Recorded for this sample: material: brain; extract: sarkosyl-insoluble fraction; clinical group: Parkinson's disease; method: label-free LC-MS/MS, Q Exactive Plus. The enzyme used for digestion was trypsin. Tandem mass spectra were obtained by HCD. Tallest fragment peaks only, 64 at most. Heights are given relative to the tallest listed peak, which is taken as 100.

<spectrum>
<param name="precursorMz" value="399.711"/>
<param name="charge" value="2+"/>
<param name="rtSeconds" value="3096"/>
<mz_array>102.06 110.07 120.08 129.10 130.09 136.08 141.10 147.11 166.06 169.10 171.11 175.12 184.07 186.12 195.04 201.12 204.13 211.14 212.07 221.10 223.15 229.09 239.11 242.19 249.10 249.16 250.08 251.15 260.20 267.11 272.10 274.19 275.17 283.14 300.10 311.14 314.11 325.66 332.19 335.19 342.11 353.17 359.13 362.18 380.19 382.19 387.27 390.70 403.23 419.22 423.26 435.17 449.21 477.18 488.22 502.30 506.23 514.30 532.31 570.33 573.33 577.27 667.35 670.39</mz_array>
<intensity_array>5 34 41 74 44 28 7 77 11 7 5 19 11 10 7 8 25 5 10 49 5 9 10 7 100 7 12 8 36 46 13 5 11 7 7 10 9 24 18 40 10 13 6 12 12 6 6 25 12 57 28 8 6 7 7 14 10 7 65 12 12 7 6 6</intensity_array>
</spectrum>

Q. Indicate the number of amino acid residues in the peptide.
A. 8 residues in total.

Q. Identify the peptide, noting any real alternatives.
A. EHLSGAGK (confidence 0.90)

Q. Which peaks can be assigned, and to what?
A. 102.06 (a1), 110.07 (imm. H), 129.10 (y1-H2O), 130.09 (y1-NH3), 147.11 (y1), 186.12 (y2-H2O), 201.12 (internal-LS), 204.13 (y2), 223.15 (internal-HL-CO), 239.11 (a2), 249.10 (b2-H2O), 251.15 (internal-HL), 267.11 (b2), 275.17 (y3), 332.19 (y4), 335.19 (y7 2+), 362.18 (b3-H2O), 380.19 (b3), 390.70 (precursor-H2O 2+), 419.22 (y5), 449.21 (b4-H2O), 506.23 (b5-H2O), 514.30 (y6-H2O), 532.31 (y6), 577.27 (b6-H2O)

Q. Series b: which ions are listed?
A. b2 and b3.

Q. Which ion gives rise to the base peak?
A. At m/z 249.10 the ion is b2-H2O, which denotes the first 2 residues (EH), charge 1+ after loss of water.